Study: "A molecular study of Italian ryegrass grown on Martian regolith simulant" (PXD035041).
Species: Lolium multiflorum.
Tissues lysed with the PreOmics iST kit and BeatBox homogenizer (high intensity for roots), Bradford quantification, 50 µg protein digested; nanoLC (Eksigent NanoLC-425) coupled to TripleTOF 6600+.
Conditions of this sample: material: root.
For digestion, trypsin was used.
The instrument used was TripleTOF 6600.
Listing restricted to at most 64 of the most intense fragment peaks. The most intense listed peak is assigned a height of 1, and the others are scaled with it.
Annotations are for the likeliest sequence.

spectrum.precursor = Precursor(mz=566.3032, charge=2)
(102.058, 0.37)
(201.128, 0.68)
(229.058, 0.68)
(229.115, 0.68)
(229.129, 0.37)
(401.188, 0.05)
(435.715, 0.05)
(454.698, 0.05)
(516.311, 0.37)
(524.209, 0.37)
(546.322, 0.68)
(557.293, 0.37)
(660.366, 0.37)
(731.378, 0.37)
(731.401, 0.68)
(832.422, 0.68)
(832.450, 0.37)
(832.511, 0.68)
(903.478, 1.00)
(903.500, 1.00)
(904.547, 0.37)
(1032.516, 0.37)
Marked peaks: 546.322: y6, 660.366: y7, 731.401: y8, 832.450: y9, 903.500: y10, 1032.516: y11, 229.115: b2, 401.188: b4, 201.128: a2, 557.293: p-H2O++, 102.058: immonium E
Peptide call: VEATANGGSVVK
Estimated probability: 99%
Elemental formula: C47H82N14O18; Matched intensity: 53%; Protein match: Bet v I/Major latex protein domain-containing protein (QYE76_068572, A0AAD8SEQ1); Organism: Lolium multiflorum; Precursor neutral mass: 1130.592 Da; Order not fixed by the main ion series: G7-K12